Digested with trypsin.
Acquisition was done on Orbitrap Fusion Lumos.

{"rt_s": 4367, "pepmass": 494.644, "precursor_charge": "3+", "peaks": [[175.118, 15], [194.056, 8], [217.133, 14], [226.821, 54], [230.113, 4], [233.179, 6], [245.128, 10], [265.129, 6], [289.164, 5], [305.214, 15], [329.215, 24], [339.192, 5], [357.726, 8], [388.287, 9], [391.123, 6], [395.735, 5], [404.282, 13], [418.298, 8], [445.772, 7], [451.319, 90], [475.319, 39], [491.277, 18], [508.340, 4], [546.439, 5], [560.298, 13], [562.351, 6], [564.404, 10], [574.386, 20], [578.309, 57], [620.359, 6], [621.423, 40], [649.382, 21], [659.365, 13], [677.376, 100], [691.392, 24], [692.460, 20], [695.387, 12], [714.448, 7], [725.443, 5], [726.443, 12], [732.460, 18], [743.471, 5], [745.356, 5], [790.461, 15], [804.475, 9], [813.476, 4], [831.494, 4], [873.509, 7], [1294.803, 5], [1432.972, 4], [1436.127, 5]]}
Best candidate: [+304.2071]-ADSVLAGLK[+304.2071]
Reliability: very high
Modified residues: a TMTpro tag on the N-terminus and a TMTpro tag on K9 | Molecular formula: C54[13C]14H118N12[15N]4O19 | Explained intensity: 50% | Observed mass: 1480.910 Da | Order not fixed by the main ion series: A1-D2
Ions assigned: y1 = 451.32; y2 = 564.40; y3 = 621.42; y4 = 692.46; b2 = 491.28; b3 = 578.31; b4 = 677.38; b5 = 790.46; b3-H2O = 560.30; b4-H2O = 659.37; a4 = 649.38; intact tag = 305.21